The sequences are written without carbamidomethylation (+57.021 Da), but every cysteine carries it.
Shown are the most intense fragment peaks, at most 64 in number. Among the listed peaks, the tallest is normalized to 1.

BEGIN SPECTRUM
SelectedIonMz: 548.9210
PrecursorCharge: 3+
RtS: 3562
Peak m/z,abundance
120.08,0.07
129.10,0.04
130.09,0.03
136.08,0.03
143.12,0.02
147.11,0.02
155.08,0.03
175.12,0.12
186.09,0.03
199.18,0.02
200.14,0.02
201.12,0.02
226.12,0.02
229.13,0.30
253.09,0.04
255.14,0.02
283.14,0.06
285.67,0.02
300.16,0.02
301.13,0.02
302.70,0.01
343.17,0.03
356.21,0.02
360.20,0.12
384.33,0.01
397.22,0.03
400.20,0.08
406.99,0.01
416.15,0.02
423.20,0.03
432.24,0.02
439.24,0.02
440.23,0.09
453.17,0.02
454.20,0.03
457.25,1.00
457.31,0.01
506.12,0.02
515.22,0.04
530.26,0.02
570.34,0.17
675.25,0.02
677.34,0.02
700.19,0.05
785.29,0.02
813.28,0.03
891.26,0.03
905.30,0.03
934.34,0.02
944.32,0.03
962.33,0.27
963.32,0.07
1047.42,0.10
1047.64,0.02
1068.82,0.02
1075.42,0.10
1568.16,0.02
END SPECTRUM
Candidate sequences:
#1 VYHDCDDGIIPGQR	very high
Modified residues: only the fixed ones | Chemical formula: C69H105N21O24S | Theoretical neutral mass: 1643.7362 Da | Error: +3.0 ppm | Matched intensity: 78% | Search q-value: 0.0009 | Protein match: Transthyretin-like family protein (ttr-51, O62289) | Protein's organism: Caenorhabditis elegans | Measured neutral mass: 1643.741 Da
Fragment ions:
imm Y	136.08
internal PG	155.08
y1	175.12
internal GQ	186.09
y4++	229.13
internal HD	253.09
internal PGQ	283.14
y5++	285.67
internal YH	301.13
y3-NH3	343.17
y3	360.20
b3	400.20
y4-H2O	439.24
y4-NH3	440.23
b7++	453.17
y4	457.25
internal DCDD	506.12
b4	515.22
y5	570.34
b5	675.25
b7	905.30
a8	934.34
b8-H2O	944.32
b8	962.33
a9	1047.42
b9	1075.42

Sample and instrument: The study covers Caenorhabditis elegans and Homo sapiens. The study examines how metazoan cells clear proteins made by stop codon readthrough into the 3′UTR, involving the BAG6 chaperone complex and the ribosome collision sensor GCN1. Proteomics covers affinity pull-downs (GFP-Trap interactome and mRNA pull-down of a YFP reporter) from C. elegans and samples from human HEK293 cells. Proteins were cut into peptides with trypsin. Fragmentation was carried out by HCD, with Q Exactive HF as the instrument.